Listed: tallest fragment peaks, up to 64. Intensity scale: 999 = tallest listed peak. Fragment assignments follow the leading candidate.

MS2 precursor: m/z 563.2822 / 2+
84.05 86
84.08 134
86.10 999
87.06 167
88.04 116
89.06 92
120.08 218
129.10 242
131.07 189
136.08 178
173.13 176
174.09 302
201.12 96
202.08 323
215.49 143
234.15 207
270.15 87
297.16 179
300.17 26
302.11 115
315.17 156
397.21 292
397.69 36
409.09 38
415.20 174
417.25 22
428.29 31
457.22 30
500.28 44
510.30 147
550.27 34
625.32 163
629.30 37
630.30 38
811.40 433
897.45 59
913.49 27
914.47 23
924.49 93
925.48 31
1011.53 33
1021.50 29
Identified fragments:
mz,ion
234.15,y2 +SK
397.21,y3 +Y
510.30,y4 +I
625.32,y5 +D
811.40,y6 +W
924.49,y7 +I
1011.53,y8 +S
202.08,b2 +NS
315.17,b3 +I
129.10,y1-H2O
397.69,y6-NH3++
297.16,b3-H2O
87.06,a1
174.09,a2
173.13,int(SI-CO)
201.12,int(SI)
302.11,int(WD)
415.20,int(IWD)
84.08,imm(K-NH3)
86.10,imm(L/I)
88.04,imm(D)
136.08,imm(Y)
Best hit: NSIWDIYSK, probability 0.99
Modified residues: none
Chemical formula: C52H76N12O16
Calculated monoisotopic mass: 1124.5502 Da
Mass error: -0.3 ppm
Matched intensity: 79%
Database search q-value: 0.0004
Observed mass: 1124.550 Da

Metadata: The sample analysed here came from Plasmodium falciparum 3D7. Experimental condition: strain: 3D7. The proteins underwent trypsin digestion. Spectra from Q Exactive HF-X, fragmentation method HCD.